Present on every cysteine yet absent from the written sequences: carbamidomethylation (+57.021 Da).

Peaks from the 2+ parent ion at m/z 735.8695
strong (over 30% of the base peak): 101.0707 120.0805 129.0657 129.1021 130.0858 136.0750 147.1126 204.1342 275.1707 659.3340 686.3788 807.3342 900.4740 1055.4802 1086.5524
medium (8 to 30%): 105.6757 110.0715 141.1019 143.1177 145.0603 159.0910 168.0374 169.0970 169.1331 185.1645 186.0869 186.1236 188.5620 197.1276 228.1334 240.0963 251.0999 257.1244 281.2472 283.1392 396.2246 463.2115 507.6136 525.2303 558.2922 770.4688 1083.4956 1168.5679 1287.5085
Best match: AGQQWVDYLLAGK and a sodium ion in place of a proton (+21.982 Da), position not fixed by the fragments, 0.90
Assigned peaks: 101.0707 a2, 129.0657 b2, 129.1021 y1-18, 130.0858 y1-17, 136.0750 Y immonium, 147.1126 y1, 159.0910 W immonium, 186.0869 internal GQ, 186.1236 y2-18, 204.1342 y2, 240.0963 b3-17, 257.1244 b3, 275.1707 y3, 807.3342 b7, 900.4740 y8, 1083.4956 b9, 1086.5524 y9

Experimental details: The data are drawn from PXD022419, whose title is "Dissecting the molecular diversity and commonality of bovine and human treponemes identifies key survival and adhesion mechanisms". Recorded for this sample: material: cell pellet. The digest was prepared with trypsin. MS/MS acquired on Q Exactive.